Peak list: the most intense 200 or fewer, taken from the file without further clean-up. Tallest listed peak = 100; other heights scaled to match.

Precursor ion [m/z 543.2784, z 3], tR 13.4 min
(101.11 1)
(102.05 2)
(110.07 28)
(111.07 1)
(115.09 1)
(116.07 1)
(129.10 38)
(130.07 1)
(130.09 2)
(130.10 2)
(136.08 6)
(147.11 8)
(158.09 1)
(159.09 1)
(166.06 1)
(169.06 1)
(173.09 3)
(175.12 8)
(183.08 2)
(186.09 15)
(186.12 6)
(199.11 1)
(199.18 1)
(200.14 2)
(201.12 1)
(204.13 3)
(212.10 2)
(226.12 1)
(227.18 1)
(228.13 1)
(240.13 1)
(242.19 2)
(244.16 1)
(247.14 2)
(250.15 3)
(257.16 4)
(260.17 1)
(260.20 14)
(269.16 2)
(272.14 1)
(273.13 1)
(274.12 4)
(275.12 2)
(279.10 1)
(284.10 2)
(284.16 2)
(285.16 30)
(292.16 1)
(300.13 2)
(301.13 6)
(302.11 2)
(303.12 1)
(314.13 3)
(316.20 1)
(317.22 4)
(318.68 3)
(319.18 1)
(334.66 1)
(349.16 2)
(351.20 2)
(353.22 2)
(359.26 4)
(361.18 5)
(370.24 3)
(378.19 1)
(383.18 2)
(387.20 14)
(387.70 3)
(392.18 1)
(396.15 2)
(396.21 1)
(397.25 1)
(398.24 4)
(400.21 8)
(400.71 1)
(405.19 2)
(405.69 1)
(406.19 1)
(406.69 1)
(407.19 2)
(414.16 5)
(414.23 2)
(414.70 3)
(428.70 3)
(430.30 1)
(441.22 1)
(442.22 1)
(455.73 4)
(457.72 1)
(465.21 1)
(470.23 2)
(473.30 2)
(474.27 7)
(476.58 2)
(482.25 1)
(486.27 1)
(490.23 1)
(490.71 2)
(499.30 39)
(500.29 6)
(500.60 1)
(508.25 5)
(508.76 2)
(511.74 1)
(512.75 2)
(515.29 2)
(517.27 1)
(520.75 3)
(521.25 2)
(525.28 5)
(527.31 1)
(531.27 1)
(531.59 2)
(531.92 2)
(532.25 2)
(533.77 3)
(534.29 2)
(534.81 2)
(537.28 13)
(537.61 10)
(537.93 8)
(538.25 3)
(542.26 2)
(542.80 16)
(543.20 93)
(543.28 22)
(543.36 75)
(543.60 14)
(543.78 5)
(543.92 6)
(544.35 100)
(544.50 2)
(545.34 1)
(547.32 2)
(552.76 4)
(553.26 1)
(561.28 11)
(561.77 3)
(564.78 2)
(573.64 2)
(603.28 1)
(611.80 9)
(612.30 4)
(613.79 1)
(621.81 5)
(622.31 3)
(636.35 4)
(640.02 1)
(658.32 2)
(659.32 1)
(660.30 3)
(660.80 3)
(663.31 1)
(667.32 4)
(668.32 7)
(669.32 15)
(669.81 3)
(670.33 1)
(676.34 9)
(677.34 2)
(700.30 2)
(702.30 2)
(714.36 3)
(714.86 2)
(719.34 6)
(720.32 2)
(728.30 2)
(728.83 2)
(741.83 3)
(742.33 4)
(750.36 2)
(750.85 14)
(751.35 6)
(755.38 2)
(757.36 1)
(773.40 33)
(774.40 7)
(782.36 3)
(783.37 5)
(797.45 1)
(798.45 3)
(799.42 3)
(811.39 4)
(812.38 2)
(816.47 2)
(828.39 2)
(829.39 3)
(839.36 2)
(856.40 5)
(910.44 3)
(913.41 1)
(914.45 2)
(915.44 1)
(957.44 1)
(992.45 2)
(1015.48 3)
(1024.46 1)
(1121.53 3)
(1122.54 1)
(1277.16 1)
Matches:
1. EAGKNLTDYHPQVR	firm
PTMs: none
Molecular formula: C70H110N22O23
Calculated mass: 1626.8114 Da
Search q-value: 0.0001
Source protein: N-acetyl-gamma-glutamyl-phosphate reductase (argC, Q6M102)
Protein positions: 37-50
Organism: Methanococcus maripaludis
Fragment matches: 101.11 imm. K, 102.05 a1, 110.07 imm. H, 111.07 imm. H isotope, 136.08 imm. Y, 158.09 y1-NH3, 173.09 a2, 175.12 y1, 183.08 b2-H2O, 250.15 y4 2+, 257.16 y2-NH3, 318.68 y5 2+, 319.18 y5 2+ isotope, 400.21 y6 2+, 400.71 y6 2+ isotope, 406.69 b8-NH3 2+, 457.72 y7 2+, 476.58 y12 3+, 499.30 y4, 508.25 y8 2+, 537.28 p-H2O 3+, 537.61 p-H2O 3+ isotope, 564.78 y9 2+, 613.79 b11 2+, 621.81 y10 2+, 622.31 y10 2+ isotope, 636.35 y5, 669.32 b12-NH3 2+, 677.34 y11-NH3 2+, 714.36 y12 2+, 714.86 y12 2+ isotope, 799.42 y6, 811.39 b8-H2O, 812.38 b8-NH3, 829.39 b8, 914.45 y7, 992.45 b9, 1015.48 y8

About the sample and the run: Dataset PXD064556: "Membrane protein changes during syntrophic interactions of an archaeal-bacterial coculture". Species in the dataset: Nitratidesulfovibrio vulgaris str. Hildenborough and Methanococcus maripaludis S2. The sample: treatment: monoculture; material: whole cells; medium: CCMA medium, anaerobic, 37 °C; time: stationary phase. The protease used was trypsin. Instrument: Orbitrap Exploris 480; fragmentation: HCD.